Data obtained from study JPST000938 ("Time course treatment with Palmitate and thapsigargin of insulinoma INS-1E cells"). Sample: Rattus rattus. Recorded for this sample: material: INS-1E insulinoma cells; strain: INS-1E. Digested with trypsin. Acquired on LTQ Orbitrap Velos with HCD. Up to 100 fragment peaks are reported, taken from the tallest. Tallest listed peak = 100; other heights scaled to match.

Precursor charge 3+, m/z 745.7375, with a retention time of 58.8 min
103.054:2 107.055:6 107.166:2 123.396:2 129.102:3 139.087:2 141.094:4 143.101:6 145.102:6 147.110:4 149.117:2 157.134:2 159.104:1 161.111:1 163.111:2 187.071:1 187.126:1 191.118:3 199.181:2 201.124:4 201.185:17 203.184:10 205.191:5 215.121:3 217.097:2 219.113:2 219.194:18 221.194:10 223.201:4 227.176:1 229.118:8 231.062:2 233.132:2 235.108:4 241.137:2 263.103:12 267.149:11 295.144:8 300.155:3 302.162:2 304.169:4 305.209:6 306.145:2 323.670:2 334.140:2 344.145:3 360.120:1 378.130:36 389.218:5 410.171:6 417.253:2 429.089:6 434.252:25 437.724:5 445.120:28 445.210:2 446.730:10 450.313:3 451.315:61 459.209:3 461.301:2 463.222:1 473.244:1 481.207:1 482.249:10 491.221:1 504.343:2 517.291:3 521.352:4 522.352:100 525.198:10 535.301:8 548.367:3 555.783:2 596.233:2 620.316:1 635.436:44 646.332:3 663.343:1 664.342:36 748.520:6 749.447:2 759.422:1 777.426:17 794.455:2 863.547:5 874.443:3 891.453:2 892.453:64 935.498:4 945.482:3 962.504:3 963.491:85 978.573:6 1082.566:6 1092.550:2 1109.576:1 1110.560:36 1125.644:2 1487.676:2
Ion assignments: [(451.32, "y1"), (522.35, "y2"), (635.44, "y3"), (748.52, "y4"), (863.55, "y5"), (978.57, "y6"), (1125.64, "y7"), (434.25, "b1"), (535.30, "b2"), (664.34, "b3"), (777.43, "b4"), (892.45, "b5"), (963.49, "b6"), (1110.56, "b7"), (1487.68, "b10"), (504.34, "y2-H2O"), (517.29, "b2-H2O"), (646.33, "b3-H2O"), (759.42, "b4-H2O"), (874.44, "b5-H2O"), (945.48, "b6-H2O"), (1092.55, "b7-H2O"), (935.50, "a6"), (1082.57, "a7"), (187.07, "DA internal"), (191.12, "AF-CO internal"), (199.18, "LL-CO internal"), (201.12, "LD-CO internal"), (219.11, "AF internal"), (227.18, "LL internal"), (229.12, "LD internal"), (231.06, "DD internal"), (235.11, "FD-CO internal"), (263.10, "FD internal"), (267.15, "FF-CO internal"), (295.14, "FF internal"), (300.16, "LDA internal"), (334.14, "DAF internal"), (344.15, "DDL internal"), (378.13, "FDD internal"), (410.17, "FFD internal"), (459.21, "TELD internal"), (481.21, "DAFF internal"), (525.20, "FFDD internal"), (305.21, "tag ion")]
Call: [+304.2054]-ETELDAFFDDLLAK[+304.2054] (very high)
Mods: an iTRAQ 8-plex tag on the N-terminus and an iTRAQ 8-plex tag on K14; Mass error: -1.1 ppm; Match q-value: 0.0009; Protein: Secretagogin (Scgn, Q6R556); Location: 34-47; Order not shown by the fragments: none